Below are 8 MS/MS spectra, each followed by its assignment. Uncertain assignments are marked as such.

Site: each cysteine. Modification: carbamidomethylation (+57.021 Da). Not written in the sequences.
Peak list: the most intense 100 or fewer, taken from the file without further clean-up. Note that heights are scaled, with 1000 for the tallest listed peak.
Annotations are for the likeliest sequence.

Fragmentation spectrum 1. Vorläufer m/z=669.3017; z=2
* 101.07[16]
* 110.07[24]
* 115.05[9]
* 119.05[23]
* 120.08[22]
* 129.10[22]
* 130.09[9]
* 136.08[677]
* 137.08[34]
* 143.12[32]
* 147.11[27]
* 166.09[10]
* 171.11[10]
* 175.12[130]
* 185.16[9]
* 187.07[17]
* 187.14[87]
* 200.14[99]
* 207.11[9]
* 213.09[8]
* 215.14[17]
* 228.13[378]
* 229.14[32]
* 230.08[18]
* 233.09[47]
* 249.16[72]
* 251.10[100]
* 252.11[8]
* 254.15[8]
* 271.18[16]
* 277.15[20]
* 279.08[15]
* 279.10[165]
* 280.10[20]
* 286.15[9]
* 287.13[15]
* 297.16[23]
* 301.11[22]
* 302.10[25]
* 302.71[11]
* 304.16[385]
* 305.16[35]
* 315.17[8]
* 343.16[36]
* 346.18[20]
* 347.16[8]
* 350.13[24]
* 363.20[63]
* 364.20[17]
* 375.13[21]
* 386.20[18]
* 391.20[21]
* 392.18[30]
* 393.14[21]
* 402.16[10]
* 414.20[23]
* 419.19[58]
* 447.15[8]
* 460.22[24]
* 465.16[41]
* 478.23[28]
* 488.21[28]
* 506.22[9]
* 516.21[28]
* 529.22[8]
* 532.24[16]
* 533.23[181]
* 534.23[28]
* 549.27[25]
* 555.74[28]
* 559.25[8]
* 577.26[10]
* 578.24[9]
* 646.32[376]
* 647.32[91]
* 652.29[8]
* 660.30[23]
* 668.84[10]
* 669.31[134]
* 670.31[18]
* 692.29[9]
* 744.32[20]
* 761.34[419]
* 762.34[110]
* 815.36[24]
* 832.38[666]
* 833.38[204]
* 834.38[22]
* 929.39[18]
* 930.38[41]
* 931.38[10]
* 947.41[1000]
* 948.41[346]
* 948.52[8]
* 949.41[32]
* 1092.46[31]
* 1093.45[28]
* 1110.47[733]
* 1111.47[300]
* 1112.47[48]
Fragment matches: 947.41 y8, 1110.47 y9, 136.08 immonium Y, 832.38 y7, 761.34 y6, 304.16 y2, 228.13 b3, 646.32 y5, 948.41 y8 isotope, 1111.47 y9 isotope, 833.38 y7 isotope, 533.23 y4, 279.10 internal-YD, 669.31 parent²⁺, 175.12 y1, 762.34 y6 isotope, 251.10 internal-YD-CO, 200.14 a3, 647.32 y5 isotope, 249.16 internal-IY-CO, 363.20 a4, 419.19 y3, 1112.47 y9 2nd isotope, 930.38 y8-NH3, 465.16 internal-YDAD, 343.16 internal-DLN, 305.16 y2 isotope, 137.08 immonium Y isotope, 143.12 internal-GI-CO, 229.14 b3 isotope, 949.41 y8 2nd isotope, 1092.46 y9-H2O, 392.18 internal-IYD, 1093.45 y9-NH3, 478.23 a5, 534.23 y4 isotope, 516.21 y4-NH3, 555.74 y9²⁺, 488.21 b5-H2O, 549.27 a6, 302.10 internal-DAD, 815.36 y7-NH3, 350.13 internal-YDA, 414.20 internal-ADLN, 660.30 parent-H2O²⁺, 834.38 y7 2nd isotope, 391.20 b4, 280.10 internal-YD isotope, 277.15 internal-IY, 744.32 y6-NH3, 929.39 y8-H2O, 230.08 internal-ND, 187.07 internal-DA, 364.20 a4 isotope, 287.13 y2-NH3, 171.11 internal-GI, 577.26 b6, 402.16 y3-NH3, 931.38 y8-NH3 isotope, 506.22 b5, 115.05 b2, 286.15 y2-H2O, 692.29 b7, 252.11 internal-YD-CO isotope, 559.25 b6-H2O
Putative IDs: {"GGIYDADLNDER": 0.99}
Molecular formula: C55H84N16O23 | Species: Homo sapiens | Residues the ladder does not order: none

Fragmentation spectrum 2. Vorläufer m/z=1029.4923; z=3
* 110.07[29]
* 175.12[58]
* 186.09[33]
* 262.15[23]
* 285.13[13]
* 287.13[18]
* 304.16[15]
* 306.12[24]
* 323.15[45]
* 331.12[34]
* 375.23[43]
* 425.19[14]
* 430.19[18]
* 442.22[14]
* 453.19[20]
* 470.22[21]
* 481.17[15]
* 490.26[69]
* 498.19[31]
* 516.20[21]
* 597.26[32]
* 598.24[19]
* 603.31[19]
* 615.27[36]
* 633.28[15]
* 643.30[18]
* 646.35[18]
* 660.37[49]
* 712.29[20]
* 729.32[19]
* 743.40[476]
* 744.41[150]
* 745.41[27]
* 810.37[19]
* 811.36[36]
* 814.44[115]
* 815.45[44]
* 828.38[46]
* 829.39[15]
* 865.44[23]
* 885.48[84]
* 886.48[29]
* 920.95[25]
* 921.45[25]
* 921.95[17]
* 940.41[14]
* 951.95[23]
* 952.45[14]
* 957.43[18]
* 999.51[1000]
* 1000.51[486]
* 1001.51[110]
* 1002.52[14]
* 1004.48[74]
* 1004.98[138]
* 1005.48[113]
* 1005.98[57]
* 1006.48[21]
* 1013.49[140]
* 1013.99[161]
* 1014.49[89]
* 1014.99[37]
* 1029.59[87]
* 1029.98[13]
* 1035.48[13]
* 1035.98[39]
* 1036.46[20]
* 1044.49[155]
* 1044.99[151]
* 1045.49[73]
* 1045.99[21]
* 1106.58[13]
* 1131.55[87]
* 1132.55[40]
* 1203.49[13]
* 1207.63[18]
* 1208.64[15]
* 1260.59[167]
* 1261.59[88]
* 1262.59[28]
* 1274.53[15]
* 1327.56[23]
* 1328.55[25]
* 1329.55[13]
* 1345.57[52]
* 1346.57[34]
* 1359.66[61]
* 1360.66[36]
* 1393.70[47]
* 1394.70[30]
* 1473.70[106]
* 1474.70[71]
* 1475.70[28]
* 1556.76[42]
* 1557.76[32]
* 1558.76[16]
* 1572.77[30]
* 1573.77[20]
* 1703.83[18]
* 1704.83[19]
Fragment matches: 743.40 y7, 1260.59 y12, 744.41 y7 isotope, 814.44 y8, 1473.70 y14, 1261.59 y12 isotope, 1131.55 y11, 885.48 y9, 1474.70 y14 isotope, 490.26 y4, 1359.66 y13, 175.12 y1, 815.45 y8 isotope, 375.23 y3, 1132.55 y11 isotope, 1360.66 y13 isotope, 886.48 y9 isotope, 1475.70 y14 2nd isotope, 1262.59 y12 2nd isotope, 745.41 y7 2nd isotope, 262.15 y2, 646.35 y6
Putative IDs: {"EEEMNALRGQVGGEINVEMDAAPGVDLSR": 0.90}
Molecular formula: C126H208N38O48S2 | Species: Homo sapiens | Residues the ladder does not order: E1-I15, M19-D20, G24-V25

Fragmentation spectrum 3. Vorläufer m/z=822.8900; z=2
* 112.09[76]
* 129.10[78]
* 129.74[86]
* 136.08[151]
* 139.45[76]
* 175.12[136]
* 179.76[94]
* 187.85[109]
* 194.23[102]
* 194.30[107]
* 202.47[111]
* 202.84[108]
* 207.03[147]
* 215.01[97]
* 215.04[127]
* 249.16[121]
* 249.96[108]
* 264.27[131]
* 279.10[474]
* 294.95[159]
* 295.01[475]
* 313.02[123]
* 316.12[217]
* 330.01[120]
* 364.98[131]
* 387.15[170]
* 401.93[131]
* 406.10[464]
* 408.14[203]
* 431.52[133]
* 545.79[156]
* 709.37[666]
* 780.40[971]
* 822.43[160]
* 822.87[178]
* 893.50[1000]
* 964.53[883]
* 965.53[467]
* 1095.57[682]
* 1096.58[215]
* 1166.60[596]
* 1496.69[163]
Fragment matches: 893.50 y8, 780.40 y7, 964.53 y9, 1095.57 y10, 709.37 y6, 1166.60 y11, 279.10 b2, 965.53 y9 isotope, 316.12 internal-DEA, 1096.58 y10 isotope, 408.14 b3, 387.15 internal-DEAA, 136.08 immonium Y, 175.12 y1, 112.09 immonium R-NH3
Putative IDs: {"YDEAAMAIASLNGYR": 0.90}
Molecular formula: C71H109N19O24S | Residues the ladder does not order: Y1-D2, S10-Y14

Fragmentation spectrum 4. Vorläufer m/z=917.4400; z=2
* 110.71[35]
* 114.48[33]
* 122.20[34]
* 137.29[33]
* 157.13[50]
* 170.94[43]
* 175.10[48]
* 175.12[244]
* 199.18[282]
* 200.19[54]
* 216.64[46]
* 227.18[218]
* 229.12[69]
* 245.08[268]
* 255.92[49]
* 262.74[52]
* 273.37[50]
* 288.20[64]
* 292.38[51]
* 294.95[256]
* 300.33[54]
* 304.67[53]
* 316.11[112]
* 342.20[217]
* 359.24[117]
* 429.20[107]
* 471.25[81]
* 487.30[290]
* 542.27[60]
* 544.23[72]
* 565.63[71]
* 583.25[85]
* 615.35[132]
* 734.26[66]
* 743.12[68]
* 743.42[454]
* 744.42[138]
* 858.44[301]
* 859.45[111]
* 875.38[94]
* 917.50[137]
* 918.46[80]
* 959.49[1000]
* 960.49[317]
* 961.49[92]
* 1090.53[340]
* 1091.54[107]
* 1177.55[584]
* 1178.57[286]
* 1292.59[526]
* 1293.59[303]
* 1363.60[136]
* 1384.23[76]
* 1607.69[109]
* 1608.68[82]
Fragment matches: 959.49 y9, 1177.55 y11, 1292.59 y12, 743.42 y7, 1090.53 y10, 960.49 y9 isotope, 1293.59 y12 isotope, 858.44 y8, 487.30 y4, 199.18 a2, 245.08 internal-DE, 175.12 y1, 227.18 b2, 342.20 b3, 744.42 y7 isotope, 615.35 y5, 359.24 y3, 316.11 internal-DEA, 859.45 y8 isotope, 1607.69 y15, 1091.54 y10 isotope, 429.20 internal-LDEA, 875.38 b8, 1608.68 y15 isotope, 471.25 b4, 229.12 internal-LD, 288.20 y2, 542.27 b5, 200.19 a2 isotope
Putative IDs: {"ILDEADSMTDGAQQALR": 0.99}
Molecular formula: C74H124N22O30S | Species: Homo sapiens | Residues the ladder does not order: G11-A12

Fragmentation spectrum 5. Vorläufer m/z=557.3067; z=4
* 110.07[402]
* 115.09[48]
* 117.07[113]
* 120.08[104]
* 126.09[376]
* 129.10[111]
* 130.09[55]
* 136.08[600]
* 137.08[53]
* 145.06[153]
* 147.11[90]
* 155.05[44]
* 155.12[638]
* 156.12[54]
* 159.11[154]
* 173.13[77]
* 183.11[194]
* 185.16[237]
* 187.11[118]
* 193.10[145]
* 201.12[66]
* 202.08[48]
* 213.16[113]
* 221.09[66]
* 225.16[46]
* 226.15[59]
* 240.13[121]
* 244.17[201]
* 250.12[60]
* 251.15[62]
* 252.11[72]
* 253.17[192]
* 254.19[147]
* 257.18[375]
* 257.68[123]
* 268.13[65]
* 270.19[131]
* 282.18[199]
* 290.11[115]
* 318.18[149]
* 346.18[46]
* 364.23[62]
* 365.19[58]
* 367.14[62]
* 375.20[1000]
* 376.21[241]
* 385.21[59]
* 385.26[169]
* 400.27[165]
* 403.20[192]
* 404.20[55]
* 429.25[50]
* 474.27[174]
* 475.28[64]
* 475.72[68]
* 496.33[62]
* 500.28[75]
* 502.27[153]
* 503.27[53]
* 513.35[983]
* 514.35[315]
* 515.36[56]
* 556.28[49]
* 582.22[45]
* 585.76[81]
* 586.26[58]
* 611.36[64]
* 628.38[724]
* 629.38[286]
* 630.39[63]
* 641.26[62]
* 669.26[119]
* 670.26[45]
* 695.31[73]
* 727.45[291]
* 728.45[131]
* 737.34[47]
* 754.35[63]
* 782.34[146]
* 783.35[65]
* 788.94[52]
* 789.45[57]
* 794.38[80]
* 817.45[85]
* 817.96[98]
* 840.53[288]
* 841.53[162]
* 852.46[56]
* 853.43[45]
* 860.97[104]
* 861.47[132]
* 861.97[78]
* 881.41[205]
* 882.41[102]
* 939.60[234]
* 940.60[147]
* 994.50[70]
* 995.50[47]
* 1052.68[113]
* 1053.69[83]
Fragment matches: 513.35 y4, 628.38 y5, 136.08 immonium Y, 110.07 immonium H, 257.18 y4²⁺, 514.35 y4 isotope, 727.45 y6, 840.53 y7, 629.38 y5 isotope, 939.60 y8, 244.17 y2, 400.27 y3, 841.53 y7 isotope, 940.60 y8 isotope, 861.47 y16²⁺ isotope, 728.45 y6 isotope, 257.68 y4²⁺ isotope, 1052.68 y9, 129.10 y1-H2O, 860.97 y16²⁺, 817.96 y15²⁺ isotope, 147.11 y1, 817.45 y15²⁺, 1053.69 y9 isotope, 861.97 y16²⁺ 2nd isotope, 630.39 y5 2nd isotope, 364.23 y6²⁺, 367.14 internal-DNH, 496.33 y4-NH3, 226.15 y2-H2O, 365.19 internal-NHL, 789.45 y14²⁺ isotope, 852.46 y16-NH3²⁺, 515.36 y4 2nd isotope, 130.09 y1-NH3, 137.08 immonium Y isotope, 788.94 y14²⁺, 202.08 internal-SGG
Putative IDs: {"(carb)-YSLVSGGTDNHLVLVDLRPK": 0.90}
Molecular formula: C98H160N28O31 | Species: Homo sapiens | Residues the ladder does not order: Y1-V4, G7-H11

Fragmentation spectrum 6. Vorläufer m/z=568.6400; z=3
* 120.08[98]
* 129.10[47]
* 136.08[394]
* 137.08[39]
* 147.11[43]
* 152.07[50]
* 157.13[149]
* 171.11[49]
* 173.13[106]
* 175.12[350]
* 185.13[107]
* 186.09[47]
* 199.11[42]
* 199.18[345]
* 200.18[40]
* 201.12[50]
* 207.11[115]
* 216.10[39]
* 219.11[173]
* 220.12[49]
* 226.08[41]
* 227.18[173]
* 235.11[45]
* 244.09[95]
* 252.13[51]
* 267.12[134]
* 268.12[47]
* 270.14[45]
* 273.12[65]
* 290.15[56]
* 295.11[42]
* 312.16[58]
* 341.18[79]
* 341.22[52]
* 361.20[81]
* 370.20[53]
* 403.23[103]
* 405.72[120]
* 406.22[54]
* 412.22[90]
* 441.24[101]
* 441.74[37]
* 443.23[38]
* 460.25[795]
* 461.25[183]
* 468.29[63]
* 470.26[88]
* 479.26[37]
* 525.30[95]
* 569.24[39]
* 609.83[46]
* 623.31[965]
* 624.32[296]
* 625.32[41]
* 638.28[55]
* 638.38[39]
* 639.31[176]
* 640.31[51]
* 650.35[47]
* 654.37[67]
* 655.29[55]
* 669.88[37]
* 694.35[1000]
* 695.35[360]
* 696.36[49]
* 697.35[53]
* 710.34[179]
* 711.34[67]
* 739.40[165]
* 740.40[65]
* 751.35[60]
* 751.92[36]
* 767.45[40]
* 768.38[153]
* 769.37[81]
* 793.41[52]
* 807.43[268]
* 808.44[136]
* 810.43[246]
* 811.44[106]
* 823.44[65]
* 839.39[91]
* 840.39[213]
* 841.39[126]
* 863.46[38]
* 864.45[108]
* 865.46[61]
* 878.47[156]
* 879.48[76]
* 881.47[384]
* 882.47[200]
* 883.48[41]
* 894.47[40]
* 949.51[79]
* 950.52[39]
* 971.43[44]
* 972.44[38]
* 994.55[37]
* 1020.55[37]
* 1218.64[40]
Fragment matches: 694.35 y6, 623.31 y5, 460.25 y4, 136.08 immonium Y, 695.35 y6 isotope, 175.12 y1, 624.32 y5 isotope, 807.43 y7, 461.25 y4 isotope, 878.47 y8, 157.13 internal-AI-CO, 808.44 y7 isotope, 207.11 internal-AY-CO, 185.13 internal-AI, 403.23 y3, 244.09 internal-NE, 949.51 y9, 879.48 y8 isotope, 273.12 y2-NH3, 312.16 y5²⁺, 290.15 y2, 171.11 internal-GL, 696.36 y6 2nd isotope, 235.11 internal-AY, 625.32 y5 2nd isotope, 226.08 internal-NE-H2O, 137.08 immonium Y isotope, 216.10 internal-NE-CO, 950.52 y9 isotope, 443.23 y4-NH3, 1020.55 y10
Putative IDs: {"(ac)-IINEATAAAIAYGLDR": 0.99}
Molecular formula: C75H122N20O25 | Species: Homo sapiens | Residues the ladder does not order: I1-T6

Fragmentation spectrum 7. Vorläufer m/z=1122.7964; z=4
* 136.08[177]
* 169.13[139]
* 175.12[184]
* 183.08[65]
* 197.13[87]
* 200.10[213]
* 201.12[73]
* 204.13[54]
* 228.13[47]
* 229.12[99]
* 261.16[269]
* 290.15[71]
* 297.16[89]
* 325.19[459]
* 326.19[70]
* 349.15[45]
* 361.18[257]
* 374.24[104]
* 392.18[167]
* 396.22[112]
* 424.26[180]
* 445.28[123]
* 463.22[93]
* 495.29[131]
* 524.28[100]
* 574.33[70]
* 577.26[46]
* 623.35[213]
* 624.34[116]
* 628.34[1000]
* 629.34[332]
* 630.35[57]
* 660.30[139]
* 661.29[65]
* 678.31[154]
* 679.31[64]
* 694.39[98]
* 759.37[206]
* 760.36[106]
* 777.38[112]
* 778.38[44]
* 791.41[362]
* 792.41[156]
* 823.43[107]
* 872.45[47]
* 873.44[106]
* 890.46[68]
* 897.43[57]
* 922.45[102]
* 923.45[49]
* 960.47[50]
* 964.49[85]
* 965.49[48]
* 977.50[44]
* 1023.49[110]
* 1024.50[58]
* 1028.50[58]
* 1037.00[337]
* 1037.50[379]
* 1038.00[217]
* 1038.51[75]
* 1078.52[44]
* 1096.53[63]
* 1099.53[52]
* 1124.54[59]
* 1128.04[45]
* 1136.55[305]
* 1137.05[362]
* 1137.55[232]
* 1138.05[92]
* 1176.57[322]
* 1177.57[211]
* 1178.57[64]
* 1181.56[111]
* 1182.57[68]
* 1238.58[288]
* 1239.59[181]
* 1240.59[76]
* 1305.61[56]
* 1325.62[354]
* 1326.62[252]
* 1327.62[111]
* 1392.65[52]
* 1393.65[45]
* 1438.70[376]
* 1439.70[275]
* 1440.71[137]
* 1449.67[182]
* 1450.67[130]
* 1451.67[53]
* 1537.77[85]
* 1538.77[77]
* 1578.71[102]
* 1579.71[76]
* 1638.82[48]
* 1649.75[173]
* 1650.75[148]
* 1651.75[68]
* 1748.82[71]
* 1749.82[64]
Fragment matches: 628.34 y6, 1438.70 y14, 791.41 y7, 1325.62 y13, 629.34 y6 isotope, 1238.58 y12, 1439.70 y14 isotope, 361.18 y3, 1326.62 y13 isotope, 175.12 y1, 1239.59 y12 isotope, 136.08 immonium Y, 392.18 internal-DLY, 792.41 y7 isotope, 1440.71 y14 2nd isotope, 1181.56 y11, 1327.62 y13 2nd isotope, 1023.49 y9, 922.45 y8, 463.22 internal-DLYA, 1537.77 y15, 1538.77 y15 isotope, 1240.59 y12 2nd isotope, 290.15 y2, 1182.57 y11 isotope, 1124.54 y10, 1024.50 y9 isotope, 630.35 y6 2nd isotope, 923.45 y8 isotope, 349.15 internal-YAN
Putative IDs: {"(ac)-IHETTYNSIMKCDIDIRKDLYANNVLSGGTTMYPGIADR": 0.90}
Molecular formula: C193H307N53O64S3 | Residues the ladder does not order: I1-N24, P34-I36

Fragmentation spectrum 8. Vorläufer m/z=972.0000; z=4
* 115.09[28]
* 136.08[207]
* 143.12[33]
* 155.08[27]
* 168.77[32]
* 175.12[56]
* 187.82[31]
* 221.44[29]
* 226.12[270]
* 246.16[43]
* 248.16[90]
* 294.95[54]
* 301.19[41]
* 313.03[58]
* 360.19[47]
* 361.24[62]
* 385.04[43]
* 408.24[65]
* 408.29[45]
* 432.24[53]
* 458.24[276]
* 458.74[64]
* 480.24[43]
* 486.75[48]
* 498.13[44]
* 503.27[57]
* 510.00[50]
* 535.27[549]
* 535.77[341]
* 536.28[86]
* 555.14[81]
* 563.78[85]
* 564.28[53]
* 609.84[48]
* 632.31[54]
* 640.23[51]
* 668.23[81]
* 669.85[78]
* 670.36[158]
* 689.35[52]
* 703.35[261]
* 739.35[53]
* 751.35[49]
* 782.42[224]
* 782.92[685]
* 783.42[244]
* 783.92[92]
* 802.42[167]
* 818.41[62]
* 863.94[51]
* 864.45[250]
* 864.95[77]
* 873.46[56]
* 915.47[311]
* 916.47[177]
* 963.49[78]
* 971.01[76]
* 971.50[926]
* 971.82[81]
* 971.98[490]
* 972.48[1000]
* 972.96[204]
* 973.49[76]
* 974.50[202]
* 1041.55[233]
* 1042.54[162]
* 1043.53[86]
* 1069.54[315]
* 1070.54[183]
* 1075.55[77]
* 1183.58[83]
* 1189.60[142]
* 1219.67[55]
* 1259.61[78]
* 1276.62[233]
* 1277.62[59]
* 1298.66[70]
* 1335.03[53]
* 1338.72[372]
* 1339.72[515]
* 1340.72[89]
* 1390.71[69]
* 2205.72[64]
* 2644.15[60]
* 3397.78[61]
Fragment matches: 703.35 y6, 1276.62 y12, 136.08 immonium Y, 974.50 y9, 802.42 y7, 1189.60 y11, 1259.61 y12-NH3, 1075.55 y10, 1277.62 y12 isotope, 503.27 y4, 873.46 y8, 175.12 y1, 632.31 y5, 432.24 y3, 246.16 y2
Putative IDs: {"IN(deam)YQPPTVVPGGDLAKVQRAVCMLSNTTAVAEAWAR": 0.35, "INYQ(deam)PPTVVPGGDLAKVQRAVCMLSNTTAVAEAWAR": 0.20, "INYQPPTVVPGGDLAKVQ(deam)RAVCMLSNTTAVAEAWAR": 0.15, "INYQPPTVVPGGDLAKVQRAVCMLSNTTAVAEAWAR via the M+1 peak": 0.15}
Species: Homo sapiens

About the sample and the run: Source species: Homo sapiens. Fragmentation = HCD.